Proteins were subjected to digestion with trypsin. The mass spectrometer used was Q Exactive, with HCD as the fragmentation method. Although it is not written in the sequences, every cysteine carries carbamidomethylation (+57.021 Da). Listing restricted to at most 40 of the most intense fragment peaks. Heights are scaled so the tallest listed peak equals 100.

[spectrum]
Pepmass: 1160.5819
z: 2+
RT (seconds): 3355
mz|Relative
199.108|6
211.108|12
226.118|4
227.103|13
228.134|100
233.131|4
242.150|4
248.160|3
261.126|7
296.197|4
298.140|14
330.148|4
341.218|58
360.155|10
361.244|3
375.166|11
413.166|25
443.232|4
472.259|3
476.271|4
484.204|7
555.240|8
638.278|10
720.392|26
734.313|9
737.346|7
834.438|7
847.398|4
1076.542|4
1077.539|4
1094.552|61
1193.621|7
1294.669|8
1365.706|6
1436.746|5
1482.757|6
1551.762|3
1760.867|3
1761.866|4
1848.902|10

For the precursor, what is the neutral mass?
A neutral mass of 2319.149 Da follows from (m/z − 1.00728) × 2.

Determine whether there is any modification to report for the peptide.
No, nothing to report.

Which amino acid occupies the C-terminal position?
K, that is, lysine.

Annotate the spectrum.
248.160 = y2 +TK, 361.244 = y3 +L, 476.271 = y4 +D, 720.392 = y6 +PF, 834.438 = y7 +N, 1094.552 = y9 +PY, 1193.621 = y10 +V, 1294.669 = y11 +T, 1365.706 = y12 +A, 1436.746 = y13 +A, 1551.762 = y14 +D, 1848.902 = y17 +PEA, 228.134 = b2 +VQ, 341.218 = b3 +I, 472.259 = b4 +M, 1076.542 = y9-18, 211.108 = b2-17, 199.108 = internal PE-28, 227.103 = internal PE, 233.131 = internal PY-28, 242.150 = internal QI, 261.126 = internal PY, 298.140 = internal PEA, 360.155 = internal PFD, 375.166 = internal PYN, 413.166 = internal PEAD, 484.204 = internal PEADA, 555.240 = internal PEADAA, 734.313 = internal PYNPFD, 1077.539 = y9-18 isotope

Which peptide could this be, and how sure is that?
{"VQIMPEADAATVPYNPFDLTK": 0.99}

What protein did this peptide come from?
Catalase (catA, Q3LSM1), residues 259 to 279.